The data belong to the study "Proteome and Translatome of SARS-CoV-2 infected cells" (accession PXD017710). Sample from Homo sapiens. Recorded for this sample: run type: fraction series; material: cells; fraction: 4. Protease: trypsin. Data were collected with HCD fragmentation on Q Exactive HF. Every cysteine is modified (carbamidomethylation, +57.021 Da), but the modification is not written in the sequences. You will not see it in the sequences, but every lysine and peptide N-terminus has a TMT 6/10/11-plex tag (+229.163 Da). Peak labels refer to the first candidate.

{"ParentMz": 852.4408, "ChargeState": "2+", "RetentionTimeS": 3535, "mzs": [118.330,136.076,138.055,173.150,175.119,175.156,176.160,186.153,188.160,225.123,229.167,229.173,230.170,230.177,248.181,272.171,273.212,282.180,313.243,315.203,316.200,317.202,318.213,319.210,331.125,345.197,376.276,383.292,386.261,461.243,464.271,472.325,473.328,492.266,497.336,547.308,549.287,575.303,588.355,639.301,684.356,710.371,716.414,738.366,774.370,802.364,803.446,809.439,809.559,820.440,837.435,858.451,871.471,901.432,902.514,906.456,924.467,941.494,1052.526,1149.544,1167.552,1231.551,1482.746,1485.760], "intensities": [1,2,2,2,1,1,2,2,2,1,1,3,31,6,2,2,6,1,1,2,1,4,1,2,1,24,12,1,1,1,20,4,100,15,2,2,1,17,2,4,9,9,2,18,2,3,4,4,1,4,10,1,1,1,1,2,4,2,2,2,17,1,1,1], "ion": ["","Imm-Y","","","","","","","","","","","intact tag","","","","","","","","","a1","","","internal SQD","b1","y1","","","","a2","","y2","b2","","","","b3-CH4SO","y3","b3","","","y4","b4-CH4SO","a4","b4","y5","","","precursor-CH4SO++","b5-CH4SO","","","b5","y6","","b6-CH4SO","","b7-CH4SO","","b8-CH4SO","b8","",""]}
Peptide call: DFM(ox)YVSQDPK
ID confidence: 99%
Chemical formula: C71[13C]8H120N14[15N]2O23S
Monoisotopic mass: 1702.8642 Da
Matched intensity: 77%
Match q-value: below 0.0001
Protein match: Trifunctional enzyme subunit beta, mitochondrial (HADHB, P55084)
Location: 339-348
Taxon: Homo sapiens
Neutral mass: 1702.867 Da
Order not shown by the fragments: none